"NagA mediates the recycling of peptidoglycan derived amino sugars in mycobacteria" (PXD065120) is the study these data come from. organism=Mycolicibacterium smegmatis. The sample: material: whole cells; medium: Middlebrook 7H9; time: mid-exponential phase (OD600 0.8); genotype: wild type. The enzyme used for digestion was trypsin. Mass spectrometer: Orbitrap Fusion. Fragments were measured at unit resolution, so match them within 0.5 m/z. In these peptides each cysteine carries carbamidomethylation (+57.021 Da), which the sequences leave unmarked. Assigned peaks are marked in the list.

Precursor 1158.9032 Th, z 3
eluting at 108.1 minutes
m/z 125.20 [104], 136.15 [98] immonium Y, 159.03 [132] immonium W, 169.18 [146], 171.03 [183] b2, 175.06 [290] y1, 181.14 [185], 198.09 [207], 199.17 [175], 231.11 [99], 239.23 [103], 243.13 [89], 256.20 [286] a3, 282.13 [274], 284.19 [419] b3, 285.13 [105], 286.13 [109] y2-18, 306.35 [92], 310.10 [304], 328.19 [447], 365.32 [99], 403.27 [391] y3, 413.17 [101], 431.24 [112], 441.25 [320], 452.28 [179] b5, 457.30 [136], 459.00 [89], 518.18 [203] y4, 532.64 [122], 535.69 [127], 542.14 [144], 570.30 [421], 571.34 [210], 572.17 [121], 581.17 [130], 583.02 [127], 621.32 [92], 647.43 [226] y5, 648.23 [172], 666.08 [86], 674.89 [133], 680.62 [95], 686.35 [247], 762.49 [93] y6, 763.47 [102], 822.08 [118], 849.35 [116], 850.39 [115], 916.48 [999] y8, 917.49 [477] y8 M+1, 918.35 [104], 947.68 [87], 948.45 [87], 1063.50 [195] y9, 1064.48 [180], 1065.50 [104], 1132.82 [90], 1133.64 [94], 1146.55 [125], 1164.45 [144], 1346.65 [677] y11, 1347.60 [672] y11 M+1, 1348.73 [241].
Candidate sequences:
1. VAIPALTSTDYVNTIPTELEPWFPGDEDVER	0.90
Monoisotopic mass: 3473.6878 Da; Precursor mass error: -0.0 ppm; Explained intensity: 44%; Cleavages seen: 11 of 30; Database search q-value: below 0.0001; Observed mass: 3473.688 Da; Order not shown by the fragments: V1-A2, P4-A5, L6-E20, P21-W22, P24-G25, V29-E30